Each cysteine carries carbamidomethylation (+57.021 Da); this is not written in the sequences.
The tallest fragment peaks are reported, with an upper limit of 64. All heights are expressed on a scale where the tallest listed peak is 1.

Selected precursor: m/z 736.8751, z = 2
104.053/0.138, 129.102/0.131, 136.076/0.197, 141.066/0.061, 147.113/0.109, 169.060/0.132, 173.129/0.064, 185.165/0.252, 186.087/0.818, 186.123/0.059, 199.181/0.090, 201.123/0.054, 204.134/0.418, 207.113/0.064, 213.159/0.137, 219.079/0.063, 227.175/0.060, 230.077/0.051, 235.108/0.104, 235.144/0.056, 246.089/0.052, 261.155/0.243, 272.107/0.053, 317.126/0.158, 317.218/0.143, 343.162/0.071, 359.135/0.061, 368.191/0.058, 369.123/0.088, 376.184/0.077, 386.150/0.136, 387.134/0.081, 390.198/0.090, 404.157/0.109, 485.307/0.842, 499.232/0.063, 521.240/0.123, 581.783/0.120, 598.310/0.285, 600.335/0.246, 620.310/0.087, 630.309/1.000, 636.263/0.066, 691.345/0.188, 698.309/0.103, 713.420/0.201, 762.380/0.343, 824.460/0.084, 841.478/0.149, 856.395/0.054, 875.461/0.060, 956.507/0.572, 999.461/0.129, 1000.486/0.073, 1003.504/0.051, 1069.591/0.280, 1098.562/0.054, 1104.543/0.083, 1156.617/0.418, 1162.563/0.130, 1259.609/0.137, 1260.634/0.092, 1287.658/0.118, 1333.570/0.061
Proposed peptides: {"ANMSLDQLDPALGK": "99%"}
Mods: none; Molecular formula: C62H105N17O22S; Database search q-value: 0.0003
Explained peaks:
- 147.113: y1 +K
- 204.134: y2 +G
- 317.218: y3 +L
- 485.307: y5 +PA
- 600.335: y6 +D
- 713.420: y7 +L
- 841.478: y8 +Q
- 956.507: y9 +D
- 1069.591: y10 +L
- 1156.617: y11 +S
- 1287.658: y12 +M
- 186.087: b2 +AN
- 317.126: b3 +M
- 404.157: b4 +S
- 129.102: y1-H2O
- 186.123: y2-H2O
- 169.060: b2-NH3
- 386.150: b4-H2O
- 387.134: b4-NH3
- 499.232: b5-H2O
- 173.129: internal-SL-CO
- 201.123: internal-SL
- 219.079: internal-MS
- 246.089: internal-NM
- 104.053: M immonium
Another precursor seems to contribute: YAEGTNPNGSINDIAAVMNEK, charge 3, m/z 736.68; its peaks: b2 235.108, y3 390.198, y4 521.240, y5 620.310, b6 636.263, y6 691.345, y7 762.380, y8 875.461, b13 1333.570

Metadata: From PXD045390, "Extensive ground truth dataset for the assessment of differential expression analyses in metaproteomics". Proteins were cut into peptides with trypsin. Acquisition details: instrument Orbitrap Exploris 480, fragmentation HCD.